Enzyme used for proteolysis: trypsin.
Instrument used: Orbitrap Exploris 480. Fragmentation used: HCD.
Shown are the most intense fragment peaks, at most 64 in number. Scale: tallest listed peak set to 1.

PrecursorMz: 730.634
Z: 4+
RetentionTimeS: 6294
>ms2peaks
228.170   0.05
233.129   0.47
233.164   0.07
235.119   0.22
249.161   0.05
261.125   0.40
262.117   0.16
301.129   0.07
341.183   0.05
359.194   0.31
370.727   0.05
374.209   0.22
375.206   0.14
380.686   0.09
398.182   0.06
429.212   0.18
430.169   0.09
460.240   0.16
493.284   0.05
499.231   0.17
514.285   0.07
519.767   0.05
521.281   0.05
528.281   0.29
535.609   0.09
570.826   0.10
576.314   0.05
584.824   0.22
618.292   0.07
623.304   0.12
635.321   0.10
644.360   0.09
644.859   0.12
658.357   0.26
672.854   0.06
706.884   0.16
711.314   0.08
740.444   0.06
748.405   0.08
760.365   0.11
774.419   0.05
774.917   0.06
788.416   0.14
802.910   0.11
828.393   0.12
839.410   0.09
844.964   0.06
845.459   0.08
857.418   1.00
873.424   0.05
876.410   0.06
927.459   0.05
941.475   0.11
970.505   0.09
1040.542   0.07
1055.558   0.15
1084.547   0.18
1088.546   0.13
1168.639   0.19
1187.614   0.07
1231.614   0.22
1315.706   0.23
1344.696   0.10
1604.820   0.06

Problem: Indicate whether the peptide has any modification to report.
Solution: No, none.

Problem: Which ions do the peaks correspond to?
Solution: 857.42: y7 | 233.13: int PY-CO | 261.13: int PY | 359.19: y3 | 528.28: b9++ | 658.36: b11++ | 1315.71: b11 | 374.21: int PYL | 1231.61: y10 | 235.12: int PH | 584.82: b10++ | 1168.64: b10 | 429.21: y7++ | 1084.55: y9 | 499.23: int PHYT | 460.24: y4 | 706.88: b12++ | 1055.56: b9 | 788.42: b13++ | 375.21: int LFN | 623.30: y5 | 802.91: y13++ | 760.37: y6 | 1344.70: y11 | 635.32: int PYLFN | 839.41: y7-H2O | 380.69: y6++ | 535.61: y13+++ | 970.51: y8 | 845.46: b14++ isotope | 748.41: int PYLFNI | 711.31: int PHYTPD | 301.13: int YH | 740.44: b6 | 672.85: y11++ | 398.18: int PHY | 844.96: b14++ | 1604.82: y13 | 370.73: b6++ | 519.77: b9-NH3++ | 228.17: b2 | 576.31: b10-NH3++ | 521.28: int LFPY | 341.18: y3-H2O

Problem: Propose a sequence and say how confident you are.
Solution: KVLVYHEGELFPYLFNIPHYTPDK
Confidence: 0.99

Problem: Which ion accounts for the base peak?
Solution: m/z 857.418 is identified as y7, representing the last 7 residues (PHYTPDK), charge 1+.

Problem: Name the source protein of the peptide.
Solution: Arylphorin (100862800, G9I6Y1), residues 670 to 693; it is shared, with other genes numbering 1.